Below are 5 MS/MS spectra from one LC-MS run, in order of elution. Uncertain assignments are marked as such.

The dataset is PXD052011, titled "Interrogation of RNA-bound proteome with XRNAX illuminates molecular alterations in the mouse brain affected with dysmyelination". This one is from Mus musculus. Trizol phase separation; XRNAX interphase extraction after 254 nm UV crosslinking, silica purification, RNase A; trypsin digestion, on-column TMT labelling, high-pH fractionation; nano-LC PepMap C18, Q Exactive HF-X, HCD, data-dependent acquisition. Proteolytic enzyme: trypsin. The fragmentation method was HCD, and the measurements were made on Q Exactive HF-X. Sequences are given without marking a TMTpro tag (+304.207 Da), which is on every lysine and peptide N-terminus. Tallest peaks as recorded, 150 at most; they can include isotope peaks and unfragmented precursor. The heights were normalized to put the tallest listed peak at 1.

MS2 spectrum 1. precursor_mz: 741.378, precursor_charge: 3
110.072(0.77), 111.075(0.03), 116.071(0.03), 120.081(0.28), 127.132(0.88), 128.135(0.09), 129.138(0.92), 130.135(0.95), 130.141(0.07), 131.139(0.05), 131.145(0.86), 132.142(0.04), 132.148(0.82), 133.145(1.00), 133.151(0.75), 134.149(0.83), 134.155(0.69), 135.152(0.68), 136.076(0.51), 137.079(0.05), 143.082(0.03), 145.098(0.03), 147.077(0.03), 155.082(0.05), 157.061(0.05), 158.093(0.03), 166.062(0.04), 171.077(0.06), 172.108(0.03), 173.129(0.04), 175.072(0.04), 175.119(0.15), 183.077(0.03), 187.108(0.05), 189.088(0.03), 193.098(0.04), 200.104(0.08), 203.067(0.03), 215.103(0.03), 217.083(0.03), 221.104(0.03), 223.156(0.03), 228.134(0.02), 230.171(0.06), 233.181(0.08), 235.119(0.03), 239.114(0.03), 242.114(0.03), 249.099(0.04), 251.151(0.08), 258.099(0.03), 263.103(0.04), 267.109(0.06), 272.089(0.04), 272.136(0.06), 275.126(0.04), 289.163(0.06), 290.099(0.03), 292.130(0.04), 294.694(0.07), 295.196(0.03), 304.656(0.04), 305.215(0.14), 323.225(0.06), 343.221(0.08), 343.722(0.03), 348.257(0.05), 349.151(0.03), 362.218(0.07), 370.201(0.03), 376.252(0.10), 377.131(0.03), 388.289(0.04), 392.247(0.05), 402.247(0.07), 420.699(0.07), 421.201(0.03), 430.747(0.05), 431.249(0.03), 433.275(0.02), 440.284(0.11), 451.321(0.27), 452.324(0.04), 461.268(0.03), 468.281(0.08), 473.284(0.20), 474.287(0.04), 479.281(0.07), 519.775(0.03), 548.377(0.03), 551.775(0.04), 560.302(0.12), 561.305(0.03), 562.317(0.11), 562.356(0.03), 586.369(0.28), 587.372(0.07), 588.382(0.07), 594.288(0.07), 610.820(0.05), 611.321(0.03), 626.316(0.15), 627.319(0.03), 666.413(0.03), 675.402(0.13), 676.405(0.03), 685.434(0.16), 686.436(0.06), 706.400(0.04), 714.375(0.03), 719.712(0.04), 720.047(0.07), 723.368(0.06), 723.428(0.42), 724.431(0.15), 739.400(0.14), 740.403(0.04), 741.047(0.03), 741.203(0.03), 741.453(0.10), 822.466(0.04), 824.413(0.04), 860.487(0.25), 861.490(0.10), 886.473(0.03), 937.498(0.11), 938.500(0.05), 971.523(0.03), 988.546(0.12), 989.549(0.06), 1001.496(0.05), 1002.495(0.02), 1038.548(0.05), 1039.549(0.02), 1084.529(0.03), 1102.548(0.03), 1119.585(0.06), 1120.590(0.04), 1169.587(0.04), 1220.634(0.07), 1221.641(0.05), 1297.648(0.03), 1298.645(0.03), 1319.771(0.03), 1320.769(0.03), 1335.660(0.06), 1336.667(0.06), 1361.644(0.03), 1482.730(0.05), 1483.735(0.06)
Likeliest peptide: SSM(ox)LFDTMQHHLALNR isolated at M+1, 0.99
Protein: Microtubule-associated protein 1B (Map1b, P14873)
Residues: 1830-1845
Order not fixed by the main ion series: none
Peak identities: 110.072 is immonium H; 111.075 is immonium H 13C; 120.081 is immonium F; 127.132 is reporter ion; 128.135 is reporter ion; 129.138 is reporter ion; 130.135 is reporter ion; 130.141 is reporter ion; 131.139 is reporter ion; 131.145 is reporter ion; 132.142 is reporter ion; 132.148 is reporter ion; 133.145 is reporter ion; 133.151 is reporter ion; 134.149 is reporter ion; 134.155 is reporter ion; 135.152 is reporter ion; 158.093 is y1-NH3; 175.119 is y1; 189.088 is int(DT-CO); 217.083 is int(DT); 223.156 is int(HL-CO); 228.134 is int(LN); 251.151 is int(HL); 263.103 is int(FD); 272.136 is y2-NH3; 275.126 is int(HH); 289.163 is y2; 305.215 is intact tag; 362.218 is y6++; 392.247 is b1; 402.247 is y3; 430.747 is y7++; 431.249 is y7++ 13C; 461.268 is b2-H2O; 473.284 is y4; 474.287 is y4 13C; 479.281 is b2; 560.302 is y9++; 562.317 is b3-CH4SO; 586.369 is y5; 587.372 is y5 13C; 610.820 is y10++; 611.321 is y10++ 13C; 626.316 is b3; 627.319 is b3 13C; 675.402 is b4-CH4SO; 676.405 is b4-CH4SO 13C; 706.400 is y6-NH3; 719.712 is precursor-CH4SO+++; 720.047 is precursor-CH4SO+++ 13C; 723.428 is y6; 724.431 is y6 13C; 739.400 is b4; 740.403 is b4 13C; 741.047 is precursor+++; 822.466 is b5-CH4SO; 860.487 is y7; 861.490 is y7 13C; 886.473 is b5; 937.498 is b6-CH4SO; 938.500 is b6-CH4SO 13C; 971.523 is y8-NH3; 988.546 is y8; 989.549 is y8 13C; 1001.496 is b6; 1002.495 is b6 13C; 1038.548 is b7-CH4SO; 1039.549 is b7-CH4SO 13C; 1084.529 is b7-H2O; 1102.548 is b7; 1119.585 is y9; 1120.590 is y9 13C; 1169.587 is b8-CH4SO; 1220.634 is y10; 1221.641 is y10 13C; 1297.648 is b9-CH4SO; 1298.645 is b9-CH4SO 13C; 1335.660 is y11; 1336.667 is y11 13C; 1361.644 is b9; 1482.730 is y12; 1483.735 is y12 13C

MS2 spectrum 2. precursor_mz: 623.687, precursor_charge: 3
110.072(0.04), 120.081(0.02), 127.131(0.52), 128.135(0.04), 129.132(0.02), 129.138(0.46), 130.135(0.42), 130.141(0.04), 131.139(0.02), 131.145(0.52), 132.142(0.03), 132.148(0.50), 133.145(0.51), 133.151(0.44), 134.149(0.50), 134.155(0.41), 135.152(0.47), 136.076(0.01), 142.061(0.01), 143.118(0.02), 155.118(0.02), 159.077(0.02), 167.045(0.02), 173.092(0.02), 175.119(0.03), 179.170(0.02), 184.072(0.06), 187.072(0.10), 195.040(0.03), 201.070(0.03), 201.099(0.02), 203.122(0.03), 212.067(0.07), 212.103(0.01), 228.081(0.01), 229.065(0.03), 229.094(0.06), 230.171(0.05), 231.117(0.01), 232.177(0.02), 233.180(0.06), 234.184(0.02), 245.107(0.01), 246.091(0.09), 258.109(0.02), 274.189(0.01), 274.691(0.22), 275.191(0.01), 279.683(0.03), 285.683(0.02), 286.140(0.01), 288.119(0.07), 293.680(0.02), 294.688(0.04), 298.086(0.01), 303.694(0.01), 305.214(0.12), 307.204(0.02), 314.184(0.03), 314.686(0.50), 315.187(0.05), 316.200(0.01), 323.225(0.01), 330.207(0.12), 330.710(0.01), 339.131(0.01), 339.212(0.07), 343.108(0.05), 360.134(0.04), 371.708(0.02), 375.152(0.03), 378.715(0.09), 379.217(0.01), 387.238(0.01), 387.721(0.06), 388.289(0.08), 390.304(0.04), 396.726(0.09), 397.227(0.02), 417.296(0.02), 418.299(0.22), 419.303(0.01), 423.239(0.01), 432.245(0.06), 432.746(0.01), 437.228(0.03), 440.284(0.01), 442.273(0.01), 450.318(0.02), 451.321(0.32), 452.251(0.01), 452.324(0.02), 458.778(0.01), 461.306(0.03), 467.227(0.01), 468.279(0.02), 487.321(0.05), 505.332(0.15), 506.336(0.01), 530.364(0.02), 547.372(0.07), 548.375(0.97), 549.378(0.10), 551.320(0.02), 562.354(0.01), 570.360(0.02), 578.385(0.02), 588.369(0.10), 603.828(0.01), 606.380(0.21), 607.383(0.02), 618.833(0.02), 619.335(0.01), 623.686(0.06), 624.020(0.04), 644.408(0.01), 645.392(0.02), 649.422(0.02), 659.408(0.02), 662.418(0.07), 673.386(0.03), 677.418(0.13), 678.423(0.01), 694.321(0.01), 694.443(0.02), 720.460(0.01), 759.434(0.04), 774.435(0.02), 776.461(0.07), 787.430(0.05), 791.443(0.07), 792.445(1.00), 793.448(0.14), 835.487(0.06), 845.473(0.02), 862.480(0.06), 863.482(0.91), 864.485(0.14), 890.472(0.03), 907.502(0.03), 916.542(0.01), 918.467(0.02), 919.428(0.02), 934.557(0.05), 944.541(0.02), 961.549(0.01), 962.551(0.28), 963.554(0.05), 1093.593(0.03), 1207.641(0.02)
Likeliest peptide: LSTADAVMNNPK, 0.99
Protein: Hemoglobin subunit beta (HBB, P02070)
Residues: 47-58
Order not fixed by the main ion series: none
Peak identities: 127.131 is reporter ion; 128.135 is reporter ion; 129.132 is reporter ion; 129.138 is reporter ion; 130.135 is reporter ion; 130.141 is reporter ion; 131.139 is reporter ion; 131.145 is reporter ion; 132.142 is reporter ion; 132.148 is reporter ion; 133.145 is reporter ion; 133.151 is reporter ion; 134.149 is reporter ion; 134.155 is reporter ion; 135.152 is reporter ion; 159.077 is int(AD-CO); 173.092 is int(TA); 187.072 is int(AD); 201.099 is int(NN-CO); 203.122 is int(VM-CO); 212.103 is int(NP); 229.094 is int(NN); 231.117 is int(VM); 246.091 is int(MN); 258.109 is int(ADA); 274.691 is y2++; 275.191 is y2++ 13C; 286.140 is int(DAV); 288.119 is int(TAD); 305.214 is intact tag; 360.134 is int(MNN); 375.152 is int(STAD); 390.304 is a1; 418.299 is b1; 419.303 is b1 13C; 451.321 is y1; 452.324 is y1 13C; 487.321 is b2-H2O; 505.332 is b2; 506.336 is b2 13C; 530.364 is y2-H2O; 548.375 is y2; 549.378 is y2 13C; 578.385 is a3; 588.369 is b3-H2O; 606.380 is b3; 607.383 is b3 13C; 623.686 is precursor+++; 624.020 is precursor+++ 13C; 644.408 is y3-H2O; 645.392 is y3-NH3; 649.422 is a4; 659.408 is b4-H2O; 662.418 is y3; 677.418 is b4; 678.423 is b4 13C; 759.434 is y4-NH3; 774.435 is b5-H2O; 776.461 is y4; 792.445 is b5; 793.448 is b5 13C; 835.487 is a6; 845.473 is b6-H2O; 863.482 is b6; 864.485 is b6 13C; 890.472 is y5-NH3; 907.502 is y5; 934.557 is a7; 944.541 is b7-H2O; 962.551 is b7; 963.554 is b7 13C; 1093.593 is b8; 1207.641 is b9

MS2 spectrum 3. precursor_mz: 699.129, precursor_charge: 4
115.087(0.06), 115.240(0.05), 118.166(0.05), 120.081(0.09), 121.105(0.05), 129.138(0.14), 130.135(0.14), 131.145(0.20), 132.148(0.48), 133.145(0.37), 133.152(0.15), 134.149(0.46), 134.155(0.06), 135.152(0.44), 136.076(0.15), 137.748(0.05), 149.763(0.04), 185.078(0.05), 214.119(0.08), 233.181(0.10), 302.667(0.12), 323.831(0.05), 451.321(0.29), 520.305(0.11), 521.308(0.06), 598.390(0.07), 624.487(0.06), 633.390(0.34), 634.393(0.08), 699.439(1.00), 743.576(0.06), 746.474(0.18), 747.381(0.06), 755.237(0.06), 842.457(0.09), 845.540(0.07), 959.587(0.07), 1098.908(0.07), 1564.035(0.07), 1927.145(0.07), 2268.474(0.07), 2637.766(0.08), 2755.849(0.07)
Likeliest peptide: TNLIVNYLPQNM(ox)TQDEFK isolated at M+1, 0.80; else TNLIVNYLP(ox)QNMTQDEFK isolated at M+1, 0.05
Protein: ELAV-like protein 3 (Elavl3, Q60900)
Residues: 39-56
Peak identities (top candidate): 120.081 is immonium F; 129.138 is reporter ion; 130.135 is reporter ion; 131.145 is reporter ion; 132.148 is reporter ion; 133.145 is reporter ion; 133.152 is reporter ion; 134.149 is reporter ion; 134.155 is reporter ion; 135.152 is reporter ion; 136.076 is immonium Y; 214.119 is int(VN); 451.321 is y1; 520.305 is b2; 521.308 is b2 13C; 598.390 is y2; 633.390 is b3; 634.393 is b3 13C; 746.474 is b4; 842.457 is y4; 845.540 is b5; 959.587 is b6

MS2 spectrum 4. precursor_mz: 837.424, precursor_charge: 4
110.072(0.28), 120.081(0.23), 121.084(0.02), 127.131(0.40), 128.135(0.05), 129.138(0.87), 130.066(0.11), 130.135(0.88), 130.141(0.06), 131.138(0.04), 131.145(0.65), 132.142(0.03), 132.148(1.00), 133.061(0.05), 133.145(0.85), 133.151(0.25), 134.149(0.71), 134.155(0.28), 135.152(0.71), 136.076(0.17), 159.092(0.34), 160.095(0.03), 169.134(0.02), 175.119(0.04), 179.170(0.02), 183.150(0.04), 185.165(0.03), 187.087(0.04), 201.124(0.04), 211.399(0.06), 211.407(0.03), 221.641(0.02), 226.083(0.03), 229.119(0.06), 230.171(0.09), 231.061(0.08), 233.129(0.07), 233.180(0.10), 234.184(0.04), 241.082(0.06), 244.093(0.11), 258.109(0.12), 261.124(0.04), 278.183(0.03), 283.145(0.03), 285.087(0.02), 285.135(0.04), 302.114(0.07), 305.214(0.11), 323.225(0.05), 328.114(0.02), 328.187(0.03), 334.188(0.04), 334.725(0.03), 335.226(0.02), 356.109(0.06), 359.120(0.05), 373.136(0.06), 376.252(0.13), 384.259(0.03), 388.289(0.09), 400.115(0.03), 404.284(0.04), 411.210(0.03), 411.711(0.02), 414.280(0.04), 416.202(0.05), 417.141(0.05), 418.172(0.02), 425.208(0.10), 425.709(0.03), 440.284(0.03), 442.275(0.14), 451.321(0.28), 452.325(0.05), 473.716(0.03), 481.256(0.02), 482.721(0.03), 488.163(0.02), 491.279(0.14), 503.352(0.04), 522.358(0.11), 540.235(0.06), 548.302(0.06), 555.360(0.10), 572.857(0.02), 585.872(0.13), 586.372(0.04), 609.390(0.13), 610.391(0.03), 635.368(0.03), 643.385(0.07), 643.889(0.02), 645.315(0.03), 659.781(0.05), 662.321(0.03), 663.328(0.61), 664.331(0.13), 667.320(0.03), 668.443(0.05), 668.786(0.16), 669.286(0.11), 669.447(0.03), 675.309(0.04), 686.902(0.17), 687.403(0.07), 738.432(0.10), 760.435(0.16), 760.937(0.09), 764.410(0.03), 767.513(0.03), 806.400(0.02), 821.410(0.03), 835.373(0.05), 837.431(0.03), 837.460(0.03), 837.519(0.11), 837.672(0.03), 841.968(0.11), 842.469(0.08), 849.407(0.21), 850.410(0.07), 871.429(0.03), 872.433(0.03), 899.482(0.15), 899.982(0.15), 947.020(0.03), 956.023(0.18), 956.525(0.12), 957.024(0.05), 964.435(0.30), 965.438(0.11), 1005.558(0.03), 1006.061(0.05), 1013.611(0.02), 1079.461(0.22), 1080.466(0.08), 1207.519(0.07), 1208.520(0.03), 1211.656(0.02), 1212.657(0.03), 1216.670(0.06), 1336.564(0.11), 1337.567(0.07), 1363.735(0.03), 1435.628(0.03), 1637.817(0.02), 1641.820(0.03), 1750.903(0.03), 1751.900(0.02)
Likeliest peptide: ADGDWDDQEVLDYFSDKESAK isolated at M+1, 0.99
Protein: Bcl-2-associated transcription factor 1 (Bclaf1, Q8K019)
Residues: 369-389
Order not fixed by the main ion series: none
Peak identities: 120.081 is immonium F; 121.084 is immonium F 13C; 127.131 is reporter ion; 128.135 is reporter ion; 129.138 is reporter ion; 130.135 is reporter ion; 130.141 is reporter ion; 131.138 is reporter ion; 131.145 is reporter ion; 132.142 is reporter ion; 132.148 is reporter ion; 133.145 is reporter ion; 133.151 is reporter ion; 134.149 is reporter ion; 134.155 is reporter ion; 135.152 is reporter ion; 136.076 is immonium Y; 159.092 is immonium W; 160.095 is immonium W 13C; 201.124 is int(EV-CO); 229.119 is int(EV); 231.061 is int(DD); 244.093 is int(DQ); 258.109 is int(QE); 302.114 is int(DW); 305.214 is intact tag; 328.187 is int(VLD); 359.120 is int(DDQ); 373.136 is int(DQE); 376.252 is b1; 417.141 is int(DWD); 451.321 is y1; 452.325 is y1 13C; 488.163 is int(DDQE); 491.279 is b2; 522.358 is y2; 548.302 is b3; 585.872 is y5++; 586.372 is y5++ 13C; 609.390 is y3; 610.391 is y3 13C; 635.368 is int(SDK); 643.385 is y6++; 643.889 is y6++ 13C; 645.315 is b4-H2O; 663.328 is b4; 664.331 is b4 13C; 686.902 is y7++; 687.403 is y7++ 13C; 738.432 is y4; 760.435 is y8++; 760.937 is y8++ 13C; 764.410 is int(SDKE); 821.410 is a5; 841.968 is y9++; 842.469 is y9++ 13C; 849.407 is b5; 850.410 is b5 13C; 899.482 is y10++; 899.982 is y10++ 13C; 947.020 is y11-H2O++; 956.023 is y11++; 956.525 is y11++ 13C; 957.024 is y11++ 13C2; 964.435 is b6; 965.438 is b6 13C; 1005.558 is y12++; 1006.061 is y12++ 13C; 1079.461 is b7; 1080.466 is b7 13C; 1207.519 is b8; 1208.520 is b8 13C; 1336.564 is b9; 1337.567 is b9 13C; 1435.628 is b10

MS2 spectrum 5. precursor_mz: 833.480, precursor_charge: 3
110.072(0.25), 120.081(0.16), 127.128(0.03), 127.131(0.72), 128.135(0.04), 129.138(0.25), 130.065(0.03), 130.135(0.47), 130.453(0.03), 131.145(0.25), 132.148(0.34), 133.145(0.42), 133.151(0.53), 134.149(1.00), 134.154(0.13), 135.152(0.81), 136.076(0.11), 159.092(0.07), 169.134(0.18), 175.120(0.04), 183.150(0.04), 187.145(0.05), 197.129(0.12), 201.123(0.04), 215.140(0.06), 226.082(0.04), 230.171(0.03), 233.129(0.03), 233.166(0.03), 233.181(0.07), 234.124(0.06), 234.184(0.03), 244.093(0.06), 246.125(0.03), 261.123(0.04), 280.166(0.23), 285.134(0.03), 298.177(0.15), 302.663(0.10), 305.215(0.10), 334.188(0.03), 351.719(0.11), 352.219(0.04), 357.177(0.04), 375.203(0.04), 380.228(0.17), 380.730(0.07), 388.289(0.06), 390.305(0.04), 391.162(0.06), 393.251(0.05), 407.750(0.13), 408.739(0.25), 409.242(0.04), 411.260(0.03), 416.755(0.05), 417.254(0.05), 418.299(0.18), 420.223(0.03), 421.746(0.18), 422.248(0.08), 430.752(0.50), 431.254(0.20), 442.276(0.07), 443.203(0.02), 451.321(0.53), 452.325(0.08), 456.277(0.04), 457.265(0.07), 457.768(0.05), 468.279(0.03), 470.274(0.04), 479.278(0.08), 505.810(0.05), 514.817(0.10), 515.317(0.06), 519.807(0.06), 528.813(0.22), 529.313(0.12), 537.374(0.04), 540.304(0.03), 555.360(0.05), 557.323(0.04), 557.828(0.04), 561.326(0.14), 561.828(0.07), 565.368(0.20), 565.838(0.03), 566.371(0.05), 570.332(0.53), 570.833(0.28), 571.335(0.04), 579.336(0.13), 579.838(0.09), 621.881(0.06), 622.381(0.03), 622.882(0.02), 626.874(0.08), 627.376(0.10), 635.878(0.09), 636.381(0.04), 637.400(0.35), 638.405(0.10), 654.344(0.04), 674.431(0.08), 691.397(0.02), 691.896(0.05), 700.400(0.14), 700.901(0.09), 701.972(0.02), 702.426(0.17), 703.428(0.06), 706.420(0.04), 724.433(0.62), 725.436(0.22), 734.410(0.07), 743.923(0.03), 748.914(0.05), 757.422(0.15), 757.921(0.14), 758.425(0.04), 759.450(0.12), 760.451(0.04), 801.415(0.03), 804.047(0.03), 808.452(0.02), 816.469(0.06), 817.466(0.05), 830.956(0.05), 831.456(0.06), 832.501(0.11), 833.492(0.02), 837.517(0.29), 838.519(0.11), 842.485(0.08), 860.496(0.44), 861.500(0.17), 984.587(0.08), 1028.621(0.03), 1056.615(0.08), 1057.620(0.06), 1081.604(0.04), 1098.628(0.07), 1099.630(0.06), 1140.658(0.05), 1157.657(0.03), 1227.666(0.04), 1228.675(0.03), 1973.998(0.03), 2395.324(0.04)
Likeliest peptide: LFHGTPVTIENFLSWK isolated at M+1, 0.99
Protein: RWD domain-containing protein 1 (Rwdd1, Q9CQK7)
Residues: 140-155
Order not fixed by the main ion series: none
Peak identities: 110.072 is immonium H; 120.081 is immonium F; 127.128 is reporter ion; 127.131 is reporter ion; 128.135 is reporter ion; 129.138 is reporter ion; 130.135 is reporter ion; 131.145 is reporter ion; 132.148 is reporter ion; 133.145 is reporter ion; 133.151 is reporter ion; 134.149 is reporter ion; 134.154 is reporter ion; 135.152 is reporter ion; 159.092 is immonium W; 169.134 is int(PV-CO); 187.145 is int(TI-CO); 197.129 is int(PV); 201.123 is int(VT); 215.140 is int(TI); 226.082 is int(EN-H2O); 244.093 is int(EN); 280.166 is int(TPV-H2O); 285.134 is int(FH); 298.177 is int(TPV); 305.215 is intact tag; 351.719 is b3++; 352.219 is b3++ 13C; 357.177 is int(IEN); 375.203 is int(NFL); 380.228 is b4++; 380.730 is b4++ 13C; 390.305 is a1; 391.162 is int(ENF); 411.260 is int(PVTI); 418.299 is b1; 421.746 is b5-H2O++; 422.248 is b5-H2O++ 13C; 430.752 is b5++; 431.254 is b5++ 13C; 443.203 is int(FHGT); 451.321 is y1; 452.325 is y1 13C; 470.274 is b6-H2O++; 479.278 is b6++; 519.807 is b7-H2O++; 528.813 is b7++; 529.313 is b7++ 13C; 537.374 is a2; 540.304 is int(PVTIE); 565.368 is b2; 566.371 is b2 13C; 570.332 is b8-H2O++; 570.833 is b8-H2O++ 13C; 571.335 is b8-H2O++ 13C2; 579.336 is b8++; 579.838 is b8++ 13C; 626.874 is b9-H2O++; 627.376 is b9-H2O++ 13C; 635.878 is b9++; 636.381 is b9++ 13C; 637.400 is y2; 638.405 is y2 13C; 654.344 is int(PVTIEN); 674.431 is a3; 691.397 is b10-H2O++; 691.896 is b10-H2O++ 13C; 700.400 is b10++; 700.901 is b10++ 13C; 702.426 is b3; 703.428 is b3 13C; 706.420 is y3-H2O; 724.433 is y3; 725.436 is y3 13C; 748.914 is b11-NH3++; 757.422 is b11++; 757.921 is b11++ 13C; 758.425 is b11++ 13C2; 759.450 is b4; 760.451 is b4 13C; 830.956 is b12++; 831.456 is b12++ 13C; 832.501 is a5; 837.517 is y4; 838.519 is y4 13C; 842.485 is b5-H2O; 860.496 is b5; 861.500 is b5 13C; 984.587 is y5; 1028.621 is a7; 1056.615 is b7; 1057.620 is b7 13C; 1081.604 is y6-NH3; 1098.628 is y6; 1099.630 is y6 13C; 1157.657 is b8; 1227.666 is y7; 1228.675 is y7 13C